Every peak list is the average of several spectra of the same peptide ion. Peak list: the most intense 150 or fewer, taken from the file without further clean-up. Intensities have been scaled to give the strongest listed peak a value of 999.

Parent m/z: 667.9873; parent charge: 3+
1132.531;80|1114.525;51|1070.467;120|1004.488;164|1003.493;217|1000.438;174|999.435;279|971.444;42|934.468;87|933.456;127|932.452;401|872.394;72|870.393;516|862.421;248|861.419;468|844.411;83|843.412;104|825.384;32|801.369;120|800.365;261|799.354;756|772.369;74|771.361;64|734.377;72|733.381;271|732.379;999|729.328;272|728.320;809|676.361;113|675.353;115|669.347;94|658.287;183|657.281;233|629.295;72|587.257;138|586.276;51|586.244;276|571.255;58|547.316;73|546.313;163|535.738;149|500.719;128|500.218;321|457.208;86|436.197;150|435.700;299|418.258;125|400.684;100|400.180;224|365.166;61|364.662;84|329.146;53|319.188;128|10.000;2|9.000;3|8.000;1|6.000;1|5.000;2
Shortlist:
  RADNEAAAAEAAEGEGAVATK	near certain, 99%
PTMs: none; Formula: C80H132N26O34; Intensity explained: 96%; Order taken from the database: R1-N4, G16-A17, A19-K21
Peak annotations:
319.188,y3
329.146,b6^2
364.662,b7^2
365.166,b7^2 13C
400.180,b8^2
400.684,b8^2 13C
418.258,y4
435.700,b9^2
436.197,b9^2 13C
457.208,b4
500.218,b10^2
500.719,b10^2 13C
535.738,b11^2
546.313,y6
547.316,y6 13C
571.255,b12^2
586.244,b5
587.257,b5 13C
629.295,y14-NH3^2
657.281,b6
658.287,b6 13C
675.353,y7
728.320,b7
729.328,b7 13C
732.379,y8
733.381,y8 13C
734.377,y8 13C2
771.361,a8
799.354,b8
800.365,b8 13C
801.369,b8 13C2
843.412,y9-H2O
844.411,y9-H2O 13C
861.419,y9
862.421,y9 13C
870.393,b9
932.452,y10
933.456,y10 13C
934.468,y10 13C2
971.444,a10
999.435,b10
1000.438,b10 13C
1003.493,y11
1004.488,y11 13C
1070.467,b11
1114.525,y12-H2O
1132.531,y12

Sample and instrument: Sample organism: Zea mays. Note that fragmentation was by CID.